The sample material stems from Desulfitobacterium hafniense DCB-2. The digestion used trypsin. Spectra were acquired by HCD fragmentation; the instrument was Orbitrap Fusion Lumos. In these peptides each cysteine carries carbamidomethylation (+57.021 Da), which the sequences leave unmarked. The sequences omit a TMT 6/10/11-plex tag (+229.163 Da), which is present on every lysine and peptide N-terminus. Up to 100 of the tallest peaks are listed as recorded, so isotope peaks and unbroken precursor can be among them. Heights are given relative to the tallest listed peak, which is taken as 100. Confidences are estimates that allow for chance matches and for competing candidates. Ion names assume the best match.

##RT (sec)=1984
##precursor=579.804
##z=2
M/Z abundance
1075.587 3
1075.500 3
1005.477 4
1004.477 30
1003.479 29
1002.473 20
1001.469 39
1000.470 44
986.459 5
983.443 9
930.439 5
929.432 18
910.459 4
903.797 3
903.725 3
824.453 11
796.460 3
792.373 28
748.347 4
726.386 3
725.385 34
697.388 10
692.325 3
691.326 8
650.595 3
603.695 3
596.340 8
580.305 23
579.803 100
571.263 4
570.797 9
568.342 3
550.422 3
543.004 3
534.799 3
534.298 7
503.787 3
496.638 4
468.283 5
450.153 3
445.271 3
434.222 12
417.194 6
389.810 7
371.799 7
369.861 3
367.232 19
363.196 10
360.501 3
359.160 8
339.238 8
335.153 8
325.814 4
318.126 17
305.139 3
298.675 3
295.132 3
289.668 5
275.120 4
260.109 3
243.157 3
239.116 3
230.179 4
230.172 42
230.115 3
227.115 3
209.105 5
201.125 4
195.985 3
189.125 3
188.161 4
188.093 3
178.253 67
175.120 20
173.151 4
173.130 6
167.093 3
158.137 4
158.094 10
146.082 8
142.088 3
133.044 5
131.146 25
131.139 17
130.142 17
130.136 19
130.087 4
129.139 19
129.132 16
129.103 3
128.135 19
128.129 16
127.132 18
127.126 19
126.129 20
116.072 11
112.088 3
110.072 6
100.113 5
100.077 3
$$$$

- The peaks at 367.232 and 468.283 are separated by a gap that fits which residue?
  Delta = 101.051; match: threonine (T) (residue mass 101.048).

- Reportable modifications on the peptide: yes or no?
  Negative.

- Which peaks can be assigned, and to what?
  y1 +R = 175.120, y2 +C = 335.153, y3 +V = 434.222, y5 +QE = 691.326, y6 +T = 792.373, b1 +H = 367.232, b2 +T = 468.283, b3 +Q = 596.340, b4 +E = 725.385, b4(2+) = 363.196, b5 +V = 824.453, y1-NH3 = 158.094, y2-NH3 = 318.126, y3-NH3 = 417.194, a1 = 339.238, a3 = 568.342, a4 = 697.388, a5 = 796.460, p-H2O(2+) = 570.797, p(2+) = 579.803, int. TQE = 359.160, imm. H = 110.072, imm. R-NH3 = 112.088, imm. C(cam) = 133.044, tag ion = 230.172, reporter ion = 126.129, reporter ion = 127.126, reporter ion = 127.132, reporter ion = 128.129, reporter ion = 128.135, reporter ion = 129.132, reporter ion = 129.139, reporter ion = 130.136, reporter ion = 130.142, reporter ion = 131.139, reporter ion = 131.146, p(2+) isotope = 580.305, y5 isotope = 692.325, b4 isotope = 726.386

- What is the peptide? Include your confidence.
  - HTQEVCR	high, 99%

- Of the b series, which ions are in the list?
  b1, b2, b3, b4 and b5.

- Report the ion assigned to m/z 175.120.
  The peak at m/z 175.120 is y1: the last residue (R), charge 1+.

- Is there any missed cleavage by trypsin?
  The peptide contains none.